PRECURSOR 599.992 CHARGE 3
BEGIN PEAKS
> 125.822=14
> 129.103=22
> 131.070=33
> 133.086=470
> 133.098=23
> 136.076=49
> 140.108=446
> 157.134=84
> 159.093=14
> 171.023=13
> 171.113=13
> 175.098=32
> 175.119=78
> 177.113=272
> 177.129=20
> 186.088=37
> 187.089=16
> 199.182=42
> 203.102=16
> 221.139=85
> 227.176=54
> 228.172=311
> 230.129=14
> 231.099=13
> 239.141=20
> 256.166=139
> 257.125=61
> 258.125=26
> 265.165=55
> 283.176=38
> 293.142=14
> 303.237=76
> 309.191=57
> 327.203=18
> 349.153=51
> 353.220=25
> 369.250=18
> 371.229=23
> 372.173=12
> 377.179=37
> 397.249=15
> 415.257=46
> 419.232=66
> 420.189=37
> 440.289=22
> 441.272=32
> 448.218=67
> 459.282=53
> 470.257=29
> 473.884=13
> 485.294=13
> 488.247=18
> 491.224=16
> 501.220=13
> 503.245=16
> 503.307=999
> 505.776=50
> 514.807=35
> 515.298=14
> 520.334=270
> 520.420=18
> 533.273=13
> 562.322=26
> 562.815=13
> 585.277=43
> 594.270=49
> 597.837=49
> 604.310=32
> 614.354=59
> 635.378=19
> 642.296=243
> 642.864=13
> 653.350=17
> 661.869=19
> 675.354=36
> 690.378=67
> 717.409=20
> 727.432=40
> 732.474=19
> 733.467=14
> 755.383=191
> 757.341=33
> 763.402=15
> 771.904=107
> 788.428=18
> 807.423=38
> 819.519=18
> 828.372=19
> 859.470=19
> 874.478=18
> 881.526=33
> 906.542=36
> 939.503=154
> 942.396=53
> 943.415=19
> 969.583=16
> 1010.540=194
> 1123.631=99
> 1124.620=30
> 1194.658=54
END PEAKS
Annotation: y1+ +R (175.119), y3+ +SD (377.179), y4+ +A (448.218), y5+ +H (585.277), y5++ (293.142), y6+ +G (642.296), y7+ +L (755.383), y8+ +K(+56.03) (939.503), y8++ (470.257), y9+ +A (1010.540), y9++ (505.776), y10+ +L (1123.631), y10++ (562.322), y11+ +A (1194.658), y11++ (597.837), y12++ +Q (661.869), y13++ +G (690.378), y14++ +Y (771.904), y15++ +A (807.423), b2+ +K(+56.03)A (256.166), b3+ +Y (419.232), b5+ +GQ (604.310), b6+ +A (675.354), b7+ +L (788.428), b8+ +A (859.470), y12-NH3++ (653.350), y14-NH3++ (763.402), b2-NH3+ (239.141), a1+ (157.134), a2+ (228.172), internal-GQA (257.125), internal-YGQ (349.153), internal-LAK(+56.03) (369.250), internal-AYGQ (420.189), internal-ALAK(+56.03) (440.289), imm Y (136.076)
Peptide: K(+56.03)AYGQALAK(+56.03)LGHASDR, probability 90%
Matched intensity: 39%; Bonds covered: 14 of 15; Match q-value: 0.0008; Precursor neutral mass: 1796.954 Da; Order taken from the database: S14-D15

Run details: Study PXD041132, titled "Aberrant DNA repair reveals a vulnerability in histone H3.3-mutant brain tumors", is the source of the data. Sample source (organism): Homo sapiens. Sample conditions: strain: U2OS; material: cells (histone gel bands from total extract). Digestion was done with trypsin. Precursors were fragmented using HCD; instrument: Q Exactive HF.